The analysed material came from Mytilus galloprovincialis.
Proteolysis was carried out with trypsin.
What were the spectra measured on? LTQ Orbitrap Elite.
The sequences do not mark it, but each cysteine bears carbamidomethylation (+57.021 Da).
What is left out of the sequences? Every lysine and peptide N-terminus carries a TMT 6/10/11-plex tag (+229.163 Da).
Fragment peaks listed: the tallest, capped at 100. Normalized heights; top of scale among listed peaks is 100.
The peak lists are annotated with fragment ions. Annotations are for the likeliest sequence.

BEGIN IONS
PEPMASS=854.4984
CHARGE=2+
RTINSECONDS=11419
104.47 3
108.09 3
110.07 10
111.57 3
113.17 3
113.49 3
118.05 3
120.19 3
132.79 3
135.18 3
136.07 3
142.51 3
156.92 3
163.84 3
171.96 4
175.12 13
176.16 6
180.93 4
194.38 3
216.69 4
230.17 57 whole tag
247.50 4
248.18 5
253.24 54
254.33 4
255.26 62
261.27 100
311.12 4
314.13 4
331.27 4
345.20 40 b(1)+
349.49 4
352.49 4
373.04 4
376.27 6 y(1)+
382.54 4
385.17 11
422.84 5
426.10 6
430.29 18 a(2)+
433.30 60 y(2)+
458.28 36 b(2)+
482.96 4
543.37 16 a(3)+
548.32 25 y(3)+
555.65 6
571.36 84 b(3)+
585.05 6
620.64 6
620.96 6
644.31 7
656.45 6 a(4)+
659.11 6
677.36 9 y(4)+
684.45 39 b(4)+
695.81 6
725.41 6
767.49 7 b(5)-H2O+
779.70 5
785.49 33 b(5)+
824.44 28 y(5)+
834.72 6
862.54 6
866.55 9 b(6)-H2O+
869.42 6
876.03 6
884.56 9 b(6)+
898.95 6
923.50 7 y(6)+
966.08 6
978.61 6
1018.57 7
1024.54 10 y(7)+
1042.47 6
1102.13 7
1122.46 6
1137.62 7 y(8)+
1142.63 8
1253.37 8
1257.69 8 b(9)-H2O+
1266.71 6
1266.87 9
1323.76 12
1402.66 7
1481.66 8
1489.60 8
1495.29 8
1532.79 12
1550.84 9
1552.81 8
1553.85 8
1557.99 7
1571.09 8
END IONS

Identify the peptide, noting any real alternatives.
DLLITVFEN[Deamidated]GK
Conf.: high, 99%

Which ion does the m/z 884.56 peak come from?
That peak, m/z 884.56, is b(6)+: the first 6 residues (DLLITV), charge 1+.

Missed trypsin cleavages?
There are none.